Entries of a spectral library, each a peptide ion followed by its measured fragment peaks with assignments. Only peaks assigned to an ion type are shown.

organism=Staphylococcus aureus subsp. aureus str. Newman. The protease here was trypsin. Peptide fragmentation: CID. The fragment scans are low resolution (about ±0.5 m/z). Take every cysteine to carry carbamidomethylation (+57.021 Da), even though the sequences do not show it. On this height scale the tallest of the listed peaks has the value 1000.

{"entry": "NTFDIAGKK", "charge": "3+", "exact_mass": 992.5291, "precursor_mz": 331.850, "peaks": [[188.1,24,"a2"],[216.1,69,"b2"],[258.7,238,"y5++"],[316.3,162,"y6++"],[325.9,1000,"parent-H2O+++"],[389.8,535,"y7++"],[403.4,87,"y4"],[440.2,137,"y8++"],[460.2,122,"b4-H2O"],[461.3,52,"b4-H2O iso1"],[478.3,32,"b4"]]}
Est. probability: 0.99

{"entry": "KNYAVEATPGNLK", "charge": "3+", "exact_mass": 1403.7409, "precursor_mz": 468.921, "peaks": [[260.3,21,"y2"],[439.1,98,"b8++"],[477.3,22,"b4"],[528.3,96,"y5"],[548.4,131,"a5"],[576.4,66,"b5"],[677.4,1000,"a6"]]}
Est. probability: 0.95